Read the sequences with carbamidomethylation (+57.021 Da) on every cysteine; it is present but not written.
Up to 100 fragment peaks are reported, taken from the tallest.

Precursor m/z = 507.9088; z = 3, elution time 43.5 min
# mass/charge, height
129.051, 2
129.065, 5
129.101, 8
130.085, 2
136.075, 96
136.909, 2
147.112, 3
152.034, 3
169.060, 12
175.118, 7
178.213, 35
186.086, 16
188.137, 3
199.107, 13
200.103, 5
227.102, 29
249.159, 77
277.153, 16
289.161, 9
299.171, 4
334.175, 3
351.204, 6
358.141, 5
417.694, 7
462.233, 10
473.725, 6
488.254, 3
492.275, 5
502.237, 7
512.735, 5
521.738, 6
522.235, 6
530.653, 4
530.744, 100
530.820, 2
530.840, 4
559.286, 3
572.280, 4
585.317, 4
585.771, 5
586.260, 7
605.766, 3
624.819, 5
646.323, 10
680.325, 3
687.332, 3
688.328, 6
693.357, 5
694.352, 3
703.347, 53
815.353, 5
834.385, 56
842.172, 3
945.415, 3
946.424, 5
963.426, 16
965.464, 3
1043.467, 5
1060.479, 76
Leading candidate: YLGQPEMGDK[+114.0429]NR
Confidence in the match: 0.99
Mods: a diglycine remnant of ubiquitin on K10; Molecular formula: C63H100N20O22S; Calculated monoisotopic mass: 1520.7042 Da; Error: +0.3 ppm; Bond coverage: 9 of 11; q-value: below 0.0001; From protein: Mediator of RNA polymerase II transcription subunit 18 (MED18, Q9BUE0)
Marked peaks: 175.118 = y1, 289.161 = y2, 646.323 = y4, 703.347 = y5, 834.385 = y6, 417.694 = y6(2+), 963.426 = y7, 1060.479 = y8, 530.744 = y8(2+), 277.153 = b2, 334.175 = b3, 462.233 = b4, 559.286 = b5, 688.328 = b6, 945.415 = y7-H2O, 521.738 = y8-H2O(2+), 522.235 = y8-NH3(2+), 585.771 = y9-H2O(2+), 586.260 = y9-NH3(2+), 249.159 = a2, 502.237 = prec-NH3(3+), 186.086 = internal-GQ, 199.107 = internal-PE-CO, 227.102 = internal-PE, 299.171 = internal-LGQ, 358.141 = internal-PEM, 136.075 = imm(Y)

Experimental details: The sample under study is from Homo sapiens. Conditions of this sample: strain: HEK293T; material: cells; genotype: mysterin RING finger mutant (H4014N) overexpression; extract: K-ε-GG ubiquitin remnant peptide enrichment. Peptides were generated by digestion with trypsin. Instrument: Orbitrap Fusion Lumos; fragmentation: HCD.